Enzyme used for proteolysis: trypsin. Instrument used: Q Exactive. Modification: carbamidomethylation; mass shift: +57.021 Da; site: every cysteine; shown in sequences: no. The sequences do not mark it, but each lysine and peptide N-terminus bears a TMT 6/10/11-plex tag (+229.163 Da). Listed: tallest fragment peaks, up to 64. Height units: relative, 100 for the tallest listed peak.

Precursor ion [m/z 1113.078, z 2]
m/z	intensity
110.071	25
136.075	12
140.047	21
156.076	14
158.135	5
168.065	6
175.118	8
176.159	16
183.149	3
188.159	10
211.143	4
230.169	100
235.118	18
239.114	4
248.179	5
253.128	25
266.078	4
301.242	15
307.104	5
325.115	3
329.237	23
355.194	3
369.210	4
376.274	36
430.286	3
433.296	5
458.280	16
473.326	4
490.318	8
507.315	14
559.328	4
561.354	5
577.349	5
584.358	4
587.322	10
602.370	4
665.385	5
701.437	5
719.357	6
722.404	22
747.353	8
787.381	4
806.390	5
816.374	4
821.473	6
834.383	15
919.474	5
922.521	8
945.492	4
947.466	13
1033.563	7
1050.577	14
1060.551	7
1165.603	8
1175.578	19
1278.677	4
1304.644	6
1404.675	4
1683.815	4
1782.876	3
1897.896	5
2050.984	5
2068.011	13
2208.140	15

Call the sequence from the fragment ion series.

The precursor has m/z 1113.078 and charge 2+, which gives a neutral mass of 2224.141 Da.

We read the y series from the C-terminus, starting from water plus a proton (19.018):
y1 376.274: +357.256 = K(+229.16)
y2 507.315: +131.041 = M
y4 665.385: +158.070 = perhaps A + S, or G + T (order unknown)
y5 722.404: +57.019 = G
y6 821.473: +99.069 = V
y7 922.521: +101.048 = T
y8 1050.577: +128.056 = Q
y9 1165.603: +115.026 = D
y10 1278.677: +113.074 = L/I
MH+ exceeds the last y ion by 946.47, corresponding to a gap of unknown composition

b ions in order from the N-terminus, measured from a proton (1.007):
b1 329.237: +328.230 = V with the terminal +229.16
b2 458.280: +129.043 = E
b3 587.322: +129.042 = E
b4 747.353: +160.031 = C(+57.02)
b5 834.383: +87.030 = S
b6 947.466: +113.083 = L/I
b7 1060.551: +113.085 = L/I
b8 1175.578: +115.027 = D
b10 1404.675: +229.097 = perhaps Q + T (order unknown)

Together the steps give VEECSLLDQTVG[158.070]MK, with each open stretch written as its mass. L stands for leucine or isoleucine, which have the same mass.

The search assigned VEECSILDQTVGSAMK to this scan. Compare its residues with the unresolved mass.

- SA: calculated 158.069, observed 158.070
Peptide mass: 2224.149 Da (calculated).

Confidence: 99%
Fragment matches: cleaved tag (230.169); a1 (301.242); b1 (329.237); y1 (376.274); a2 (430.286); b2 (458.280); y2 (507.315); a3 (559.328); b3 (587.322); y4 (665.385); a4 (719.357); y5 (722.404); b4 (747.353); a5 (806.390); b5-H2O (816.374); y6 (821.473); b5 (834.383); a6 (919.474); y7 (922.521); b6 (947.466); y8 (1050.577); b7 (1060.551); y9 (1165.603); b8 (1175.578); y10 (1278.677); b10 (1404.675)